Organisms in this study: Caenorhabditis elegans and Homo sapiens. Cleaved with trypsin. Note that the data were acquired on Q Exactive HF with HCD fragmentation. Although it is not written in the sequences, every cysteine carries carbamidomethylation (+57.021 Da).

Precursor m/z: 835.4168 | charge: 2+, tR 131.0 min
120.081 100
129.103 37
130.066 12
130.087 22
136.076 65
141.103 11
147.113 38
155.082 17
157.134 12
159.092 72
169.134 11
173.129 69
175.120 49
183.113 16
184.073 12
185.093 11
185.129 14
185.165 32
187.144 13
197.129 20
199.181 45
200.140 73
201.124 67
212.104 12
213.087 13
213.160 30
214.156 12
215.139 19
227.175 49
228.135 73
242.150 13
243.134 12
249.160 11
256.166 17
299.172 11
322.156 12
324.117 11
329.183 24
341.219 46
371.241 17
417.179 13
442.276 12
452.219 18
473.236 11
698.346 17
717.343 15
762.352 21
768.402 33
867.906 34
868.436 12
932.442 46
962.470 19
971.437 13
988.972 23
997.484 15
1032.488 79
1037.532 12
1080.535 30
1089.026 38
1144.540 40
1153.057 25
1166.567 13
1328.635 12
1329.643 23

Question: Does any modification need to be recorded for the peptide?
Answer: Yes. To be listed: oxidation on M13.

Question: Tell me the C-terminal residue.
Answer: Lysine, symbol K.

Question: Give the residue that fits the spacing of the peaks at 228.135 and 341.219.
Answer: The separation is 113.084, consistent with leucine or isoleucine (L/I) at residue mass 113.084.

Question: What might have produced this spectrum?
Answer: NLLANPDGIFYSM[Oxidation]AK
Reliability: confident, 99%

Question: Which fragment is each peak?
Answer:
120.081: imm(F)
129.103: y1-18
130.087: y1-17
136.076: imm(Y)
147.113: y1
200.140: a2
201.124: y2-17
228.135: b2
299.172: internal LAN
341.219: b3
452.219: y4
762.352: y6
1037.532: b10-18
1080.535: y10-64
1144.540: y10

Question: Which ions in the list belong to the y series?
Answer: y1, y4, y6 and y10.

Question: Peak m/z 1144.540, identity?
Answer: The signal at m/z 1144.540 corresponds to y10, namely the last 10 residues (PDGIFYSMAK), charge 1+.

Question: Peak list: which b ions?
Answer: b2 and b3.